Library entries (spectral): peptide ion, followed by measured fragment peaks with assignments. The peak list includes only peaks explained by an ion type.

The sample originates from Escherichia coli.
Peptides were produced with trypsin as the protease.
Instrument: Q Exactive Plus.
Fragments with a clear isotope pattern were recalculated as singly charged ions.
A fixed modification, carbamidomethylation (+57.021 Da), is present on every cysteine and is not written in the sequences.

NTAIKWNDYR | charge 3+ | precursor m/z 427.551
mz=159.092 int=117 "Imm-W"
mz=175.119 int=86 "y1"
mz=188.103 int=175 "a2"
mz=216.098 int=174 "b2"
mz=242.187 int=61 "internal IK"
mz=338.182 int=999 "y2"
mz=421.879 int=61 "precursor-NH3³⁺"
mz=453.211 int=150 "y3"
mz=544.252 int=42 "internal KWND"
mz=567.252 int=268 "y4"
mz=583.802 int=41 "y9²⁺"
mz=736.302 int=38 "y5-NH3"
mz=753.332 int=834 "y5"
mz=864.403 int=190 "y6-NH3"
mz=881.427 int=911 "y6"
mz=977.487 int=37 "y7-NH3"
mz=994.514 int=404 "y7"
mz=1065.547 int=262 "y8"
Confidence in the match: almost certain